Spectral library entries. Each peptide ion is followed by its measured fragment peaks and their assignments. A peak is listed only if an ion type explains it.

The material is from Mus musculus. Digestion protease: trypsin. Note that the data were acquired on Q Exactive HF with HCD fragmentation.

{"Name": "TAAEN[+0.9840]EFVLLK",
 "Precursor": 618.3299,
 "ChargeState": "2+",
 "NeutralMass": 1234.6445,
 "mz_array": [102.06, 115.09, 120.08, 129.10, 130.09, 143.08, 145.10, 147.11, 155.08, 173.09, 201.09, 244.13, 260.20, 373.28, 392.14, 472.35, 491.21, 748.46, 863.48, 992.53, 1063.56],
 "intensity_array": [123, 48, 233, 259, 93, 48, 999, 178, 68, 910, 140, 183, 110, 231, 47, 66, 104, 87, 291, 100, 174],
 "ion": ["E immonium", "internal AA-28", "F immonium", "y1-18", "y1-17", "internal AA", "a2", "y1", "b2-18", "b2", "internal AE", "b3", "y2", "y3", "internal N[+0.9840]EF", "y4", "internal N[+0.9840]EFV", "y6", "y7", "y8", "y9"]}
Est. probability: 99%